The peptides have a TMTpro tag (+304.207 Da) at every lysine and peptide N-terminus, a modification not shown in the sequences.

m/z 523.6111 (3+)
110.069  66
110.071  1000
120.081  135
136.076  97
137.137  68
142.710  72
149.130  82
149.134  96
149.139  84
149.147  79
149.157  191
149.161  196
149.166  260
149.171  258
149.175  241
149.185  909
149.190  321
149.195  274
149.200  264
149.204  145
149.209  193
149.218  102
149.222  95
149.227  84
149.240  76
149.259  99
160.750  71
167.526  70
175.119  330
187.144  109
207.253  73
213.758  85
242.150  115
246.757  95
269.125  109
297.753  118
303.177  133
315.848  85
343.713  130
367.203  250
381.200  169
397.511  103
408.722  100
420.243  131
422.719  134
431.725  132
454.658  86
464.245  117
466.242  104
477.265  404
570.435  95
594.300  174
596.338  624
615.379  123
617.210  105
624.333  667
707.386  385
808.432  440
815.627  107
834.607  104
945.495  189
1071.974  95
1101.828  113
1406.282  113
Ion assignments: [(110.071, "imm. H"), (120.081, "imm. F"), (136.076, "imm. Y"), (175.119, "y(1)"), (242.150, "int. LQ"), (303.177, "y(2)"), (381.200, "b(4)²⁺"), (420.243, "b(1)"), (422.719, "b(5)-H2O²⁺"), (431.725, "b(5)²⁺"), (464.245, "y(7)-H2O²⁺"), (466.242, "y(3)"), (477.265, "b(2)"), (594.300, "y(4)"), (596.338, "a(3)"), (624.333, "b(3)"), (707.386, "y(5)"), (808.432, "y(6)"), (945.495, "y(7)")]
Potential peptides:
- DGFHTLQYQR, secure, 99%
Formula: C64[13C]7H106N18[15N]2O20
Mass error: +3.0 ppm
Share of listed intensity explained: 45%
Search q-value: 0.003
Protein match: Disks large-associated protein 2 (Dlgap2, Q8BJ42)
Residues: 208-217
Protein's organism: Mus musculus
Order taken from the database: none

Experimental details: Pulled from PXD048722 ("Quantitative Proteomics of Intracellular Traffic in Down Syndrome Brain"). Organism: Mus musculus. Cortex synaptic (Triton-insoluble) fraction; urea/thiourea extraction, barocycler trypsin digestion, TMTpro 16plex labelling, high-pH reversed-phase fractionation with concatenation; nanoLC C18 on Orbitrap Eclipse with FAIMS (CV -45/-60/-75), HCD MS2. Sample details: strain: Ts65Dn x B6C3F1 offspring; material: cerebral cortex synaptic fraction; extract: Triton-insoluble synaptic fraction. Digested with trypsin.